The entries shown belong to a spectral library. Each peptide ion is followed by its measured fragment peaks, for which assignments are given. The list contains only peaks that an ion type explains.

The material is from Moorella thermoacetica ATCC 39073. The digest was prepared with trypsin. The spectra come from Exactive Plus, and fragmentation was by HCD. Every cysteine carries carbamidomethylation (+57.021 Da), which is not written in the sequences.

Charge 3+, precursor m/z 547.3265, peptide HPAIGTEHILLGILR
[175.119:891] <y1>
[235.119:393] <b2>
[413.203:368] <b8-H2O^2>
[422.207:496] <b8^2>
[458.308:404] <y4>
[571.392:554] <y5>
[684.475:1000] <y6>
[688.339:339] <b7-H2O>
[706.350:419] <b7>
[751.954:188] <y14^2>
[797.557:421] <y7>
[825.399:145] <b8-H2O>
Assignment confidence: firm

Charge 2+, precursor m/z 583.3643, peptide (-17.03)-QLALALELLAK
[84.081:41] <immonium K-NH3>
[86.096:1000] <immonium L/I>
[129.101:145] <y1-H2O>
[147.112:127] <y1>
[218.148:61] <y2>
[296.157:54] <b3>
[314.169:53] <internal ALE>
[331.229:50] <y3>
[356.213:71] <internal LEL>
[381.246:169] <a4>
[409.242:145] <b4>
[427.254:131] <internal LALE>
[573.353:45] <y5>
[686.437:210] <y6>
[757.479:311] <y7>
Assignment confidence: firm

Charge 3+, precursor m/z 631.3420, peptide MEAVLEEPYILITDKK
[136.075:240] <immonium Y>
[143.118:234] <internal AV-CO>
[147.112:132] <y1>
[171.112:226] <internal AV>
[185.165:202] <internal VL-CO>
[199.180:103] <internal IL-CO>
[201.087:167] <internal EA>
[213.159:142] <internal VL>
[215.139:261] <internal IT>
[227.176:90] <internal IL>
[233.095:845] <a2>
[233.128:205] <internal PY-CO>
[241.081:72] <internal EE-H2O>
[243.133:535] <internal LE>
[244.131:89] <internal DK>
[259.092:135] <internal EE>
[261.089:995] <b2>
[261.122:235] <internal PY>
[275.207:403] <y2>
[284.196:167] <internal AVL>
[300.155:153] <internal EAV>
[332.127:706] <b3>
[342.202:99] <internal VLE>
[345.175:101] <internal TDK>
[372.176:213] <internal LEE>
[374.208:157] <internal PYI>
[390.234:122] <y3>
[403.199:121] <a4>
[413.237:127] <internal EAVL>
[431.195:120] <b4>
[487.291:133] <internal PYIL>
[491.281:430] <y4>
[544.275:55] <b5>
[545.827:305] <y9^2>
[600.373:76] <internal PYILI>
[601.345:149] <y10-H2O^2>
[604.367:426] <y5>
[673.320:65] <b6>
[717.450:554] <y6>
[731.416:96] <y12^2>
[802.359:110] <b7>
[830.533:304] <y7>
[993.597:146] <y8>
[1090.648:1000] <y9>
[1201.681:83] <y10-H2O>
[1219.692:228] <y10>
[1348.731:209] <y11>
[1461.818:112] <y12>
Assignment confidence: firm

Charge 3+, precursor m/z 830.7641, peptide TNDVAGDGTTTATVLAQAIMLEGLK
[173.128:100] <internal TV-CO>
[185.128:127] <internal LA>
[185.164:123] <internal VL-CO>
[200.103:153] <internal AQ>
[201.123:93] <internal TV>
[213.159:99] <internal VL>
[216.098:329] <b2>
[230.077:64] <internal ND>
[245.132:77] <internal IM>
[271.140:103] <internal AQA>
[300.154:77] <internal LEG>
[313.115:83] <b3-H2O>
[313.187:162] <internal LAQ>
[314.097:75] <b3-NH3>
[317.218:419] <y3>
[329.146:62] <internal NDV>
[331.124:1000] <b3>
[384.226:107] <internal LAQA>
[413.165:76] <b4-NH3>
[430.193:381] <b4>
[446.261:327] <y4>
[483.219:95] <b5-H2O>
[484.207:80] <b5-NH3>
[492.780:111] <y9-H2O^2>
[501.229:233] <b5>
[559.345:413] <y5>
[673.276:109] <b7>
[690.385:576] <y6>
[803.469:659] <y7>
[813.334:62] <b9-H2O>
[874.506:682] <y8>
[914.382:63] <b10-H2O>
[932.388:66] <b10>
[984.554:64] <y9-H2O>
[985.543:251] <y9-NH3>
[1002.564:577] <y9>
[1073.601:871] <y10>
[1186.686:613] <y11>
[1187.506:230] <b13-H2O>
[1205.524:69] <b13>
[1285.756:124] <y12>
[1386.803:152] <y13>
Assignment confidence: firm